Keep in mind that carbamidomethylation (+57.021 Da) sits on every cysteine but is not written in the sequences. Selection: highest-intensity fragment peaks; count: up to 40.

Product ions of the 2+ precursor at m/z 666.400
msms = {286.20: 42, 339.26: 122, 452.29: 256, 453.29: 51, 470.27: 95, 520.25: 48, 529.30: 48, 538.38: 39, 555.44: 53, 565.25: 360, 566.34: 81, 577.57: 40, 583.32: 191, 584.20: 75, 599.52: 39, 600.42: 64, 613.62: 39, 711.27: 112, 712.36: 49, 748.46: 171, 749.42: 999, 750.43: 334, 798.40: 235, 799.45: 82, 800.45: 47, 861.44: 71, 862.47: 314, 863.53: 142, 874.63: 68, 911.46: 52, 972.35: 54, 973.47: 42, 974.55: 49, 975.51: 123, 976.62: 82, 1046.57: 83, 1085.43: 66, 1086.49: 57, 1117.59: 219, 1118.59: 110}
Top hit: TIAALLPCLLDK[Label:2H(4)]
Probability: 90%
Modified residues: a SILAC label on K12
Formula: C60H102[2H]4N14O17S
Calculated monoisotopic mass: 1330.7832 Da
Bond coverage: 5 of 11
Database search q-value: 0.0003
Protein match: Proteasome adapter and scaffold protein ECM29 (ECPAS, Q5VYK3)
Protein's organism: Homo sapiens
Neutral mass: 1330.785 Da
Order not fixed by the main ion series: T1-I2, P7-K12
Labelled peaks: 286.20 b3 | 339.26 b4-H2O | 452.29 b5-H2O | 453.29 b5-H2O iso1 | 470.27 b5 | 555.44 a6 | 565.25 b6-H2O | 566.34 b6-H2O iso1 | 583.32 b6 | 584.20 b6 iso1 | 749.42 y6 | 750.43 y6 iso1 | 862.47 y7 | 863.53 y7 iso1 | 975.51 y8 | 976.62 y8 iso1 | 1046.57 y9 | 1117.59 y10 | 1118.59 y10 iso1

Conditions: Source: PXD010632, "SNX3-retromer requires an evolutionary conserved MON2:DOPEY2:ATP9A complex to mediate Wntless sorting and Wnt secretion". The sample derives from Homo sapiens. Recorded for this sample: strain: RPE-1; material: cell lysate; extract: GFP nanotrap immunoprecipitation; silac channels: GFP (light), GFP-SNX3 (medium), GFP-SNX12 (heavy). Enzyme used for proteolysis: trypsin. These are CID spectra acquired on LTQ Orbitrap Velos. Fragment m/z values are accurate only to about 0.5.